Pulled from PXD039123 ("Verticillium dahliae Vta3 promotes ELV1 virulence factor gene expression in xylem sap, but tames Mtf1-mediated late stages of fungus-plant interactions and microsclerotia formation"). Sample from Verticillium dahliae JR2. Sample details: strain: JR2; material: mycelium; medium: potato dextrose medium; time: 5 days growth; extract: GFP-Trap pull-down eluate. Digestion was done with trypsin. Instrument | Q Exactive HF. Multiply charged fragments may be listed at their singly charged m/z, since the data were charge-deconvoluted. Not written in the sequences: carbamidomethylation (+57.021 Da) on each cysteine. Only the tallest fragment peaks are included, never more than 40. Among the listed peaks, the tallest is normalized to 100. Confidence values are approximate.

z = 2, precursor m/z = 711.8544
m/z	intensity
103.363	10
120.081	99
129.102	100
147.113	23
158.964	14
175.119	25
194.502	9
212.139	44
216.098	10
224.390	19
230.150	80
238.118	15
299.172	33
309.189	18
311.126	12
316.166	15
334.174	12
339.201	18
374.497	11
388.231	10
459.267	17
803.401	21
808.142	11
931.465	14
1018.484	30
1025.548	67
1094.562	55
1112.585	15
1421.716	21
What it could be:
1. VSFASQTQDAVNR | very strong, 99%
Modified residues: none
Molecular formula: C59H95N19O22
Calculated monoisotopic mass: 1421.6899 Da
Share of listed intensity explained: 29%
Backbone bonds with an ion: 7 of 12
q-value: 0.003
Residues whose order the peaks leave open: V1-F3, T7-D9, V11-N12
Labelled peaks:
103.363	10	none
120.081	99	F immonium
129.102	100	none
147.113	23	none
158.964	14	none
175.119	25	y1+
194.502	9	none
212.139	44	none
216.098	10	none
224.390	19	none
230.150	80	none
238.118	15	none
299.172	33	none
309.189	18	none
311.126	12	none
316.166	15	b3-H2O+
334.174	12	b3+
339.201	18	none
374.497	11	none
388.231	10	y3+
459.267	17	y4+
803.401	21	y7+
808.142	11	none
931.465	14	y8+
1018.484	30	y9+
1025.548	67	none
1094.562	55	none
1112.585	15	none
1421.716	21	none